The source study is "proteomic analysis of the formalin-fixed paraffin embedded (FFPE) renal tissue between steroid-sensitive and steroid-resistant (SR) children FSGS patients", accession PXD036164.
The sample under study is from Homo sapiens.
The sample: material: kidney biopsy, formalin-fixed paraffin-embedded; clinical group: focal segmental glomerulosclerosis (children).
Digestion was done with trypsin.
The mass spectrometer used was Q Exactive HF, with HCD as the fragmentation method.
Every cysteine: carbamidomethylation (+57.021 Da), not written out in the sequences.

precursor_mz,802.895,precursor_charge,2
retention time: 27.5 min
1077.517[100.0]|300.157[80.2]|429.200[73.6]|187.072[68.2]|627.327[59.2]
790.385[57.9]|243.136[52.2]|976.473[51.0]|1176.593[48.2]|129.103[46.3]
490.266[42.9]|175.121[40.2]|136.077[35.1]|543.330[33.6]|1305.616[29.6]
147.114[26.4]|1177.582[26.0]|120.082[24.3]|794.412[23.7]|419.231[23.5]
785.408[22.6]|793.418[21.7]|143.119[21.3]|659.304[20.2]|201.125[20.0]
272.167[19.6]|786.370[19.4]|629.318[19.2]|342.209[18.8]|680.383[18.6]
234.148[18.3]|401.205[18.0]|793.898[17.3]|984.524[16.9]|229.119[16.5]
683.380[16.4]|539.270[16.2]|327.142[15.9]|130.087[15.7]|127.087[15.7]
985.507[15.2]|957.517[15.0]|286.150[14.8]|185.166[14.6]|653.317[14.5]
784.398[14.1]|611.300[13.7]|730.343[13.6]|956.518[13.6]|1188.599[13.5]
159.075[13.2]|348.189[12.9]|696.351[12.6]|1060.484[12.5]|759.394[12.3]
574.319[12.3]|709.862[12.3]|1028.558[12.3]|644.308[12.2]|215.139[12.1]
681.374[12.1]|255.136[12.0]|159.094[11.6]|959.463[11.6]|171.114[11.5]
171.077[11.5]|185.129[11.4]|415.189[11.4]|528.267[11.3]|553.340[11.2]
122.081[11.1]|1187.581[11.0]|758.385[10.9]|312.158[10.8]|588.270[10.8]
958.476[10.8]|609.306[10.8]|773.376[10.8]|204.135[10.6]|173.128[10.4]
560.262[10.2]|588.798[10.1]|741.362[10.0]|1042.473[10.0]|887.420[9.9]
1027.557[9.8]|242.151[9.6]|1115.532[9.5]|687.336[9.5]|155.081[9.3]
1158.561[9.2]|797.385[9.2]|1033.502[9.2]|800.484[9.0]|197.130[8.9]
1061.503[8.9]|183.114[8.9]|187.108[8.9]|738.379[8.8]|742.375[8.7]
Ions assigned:
147.114,y1 +K
234.148,y2 +S
348.189,y3 +N
419.231,y4 +A
490.266,y5 +A
627.327,y6 +H
790.385,y7 +Y
976.473,y8 +W
1077.517,y9 +T
539.270,y9 2+
1176.593,y10 +V
588.798,y10 2+
1305.616,y11 +E
653.317,y11 2+
709.862,y12 2+ +L
187.072,b2 +DA
300.157,b3 +L
429.200,b4 +E
528.267,b5 +V
629.318,b6 +T
1115.532,b9 +WYH
129.103,y1-H2O
130.087,y1-NH3
609.306,y6-H2O
1060.484,y9-NH3
1158.561,y10-H2O
644.308,y11-H2O 2+
611.300,b6-H2O
797.385,b7-H2O
159.075,a2
272.167,a3
401.205,a4
793.898,precursor-H2O 2+
173.128,internal-VT-CO
183.114,internal-VT-H2O
185.129,internal-AL
201.125,internal-VT
215.139,internal-LE-CO
229.119,internal-EV
243.136,internal-LE
136.077,immonium Y
159.094,immonium W
Assignment: DALEVTWYHAANSK, 99%
Modified residues: none; Formula: C72H105N19O23; Matched intensity: 58%; Bonds covered: 12 of 13; Taxon: Homo sapiens; Neutral mass: 1603.775 Da; Order taken from the database: D1-A2